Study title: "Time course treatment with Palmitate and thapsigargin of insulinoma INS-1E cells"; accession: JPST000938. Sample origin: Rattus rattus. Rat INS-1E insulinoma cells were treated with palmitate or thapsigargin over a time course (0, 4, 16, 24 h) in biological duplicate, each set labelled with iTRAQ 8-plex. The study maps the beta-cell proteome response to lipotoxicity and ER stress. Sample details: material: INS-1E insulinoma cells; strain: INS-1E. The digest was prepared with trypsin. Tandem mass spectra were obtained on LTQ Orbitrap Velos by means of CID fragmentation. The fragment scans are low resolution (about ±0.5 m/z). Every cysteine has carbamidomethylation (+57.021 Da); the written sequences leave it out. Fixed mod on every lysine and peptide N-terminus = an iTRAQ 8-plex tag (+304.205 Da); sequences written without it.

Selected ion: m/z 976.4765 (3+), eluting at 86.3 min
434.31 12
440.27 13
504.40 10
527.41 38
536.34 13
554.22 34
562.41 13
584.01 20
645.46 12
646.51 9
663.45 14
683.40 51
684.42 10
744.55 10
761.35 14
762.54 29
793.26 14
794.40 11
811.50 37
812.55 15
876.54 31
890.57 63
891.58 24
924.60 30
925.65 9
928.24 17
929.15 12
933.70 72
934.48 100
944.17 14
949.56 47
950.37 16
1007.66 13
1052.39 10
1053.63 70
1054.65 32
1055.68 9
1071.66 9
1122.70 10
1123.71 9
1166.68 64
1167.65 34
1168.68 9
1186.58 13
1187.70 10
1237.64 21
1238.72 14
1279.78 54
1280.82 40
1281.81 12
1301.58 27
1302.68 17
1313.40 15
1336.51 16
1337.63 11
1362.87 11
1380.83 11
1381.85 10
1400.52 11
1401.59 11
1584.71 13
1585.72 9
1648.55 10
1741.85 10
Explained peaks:
434.31 b1
440.27 y3
527.41 b6(2+)
536.34 y4-H2O or y8(2+)
554.22 y4
562.41 b2
584.01 b7(2+)
645.46 b3-H2O
663.45 b3
683.40 y5
684.42 y5 M+1
744.55 b4-H2O
762.54 b4
811.50 y6
812.55 y6 M+1
890.57 b5
891.58 b5 M+1
924.60 y7
925.65 y7 M+1
1053.63 b6
1054.65 b6 M+1
1071.66 y8
1166.68 b7
1167.65 b7 M+1
1186.58 y9
1279.78 b8
1280.82 b8 M+1
1301.58 y10
1302.68 y10 M+1
1313.40 b19(2+)
1362.87 b9-H2O
1380.83 b9
1381.85 b9 M+1
1741.85 b12
Likeliest peptide: EQTVQYILTM[+15.9949]VDDM[+15.9949]LQENHQR (confidence 0.99)
Elemental formula: C116[13C]7H199N34[15N]O43S2
Calculated monoisotopic mass: 2926.4108 Da
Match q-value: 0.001
From protein: V-type proton ATPase subunit H (Atp6v1h, A0A8I5ZWI2)
Location: 87-107
Order not shown by the fragments: M10-V11, Q20-R21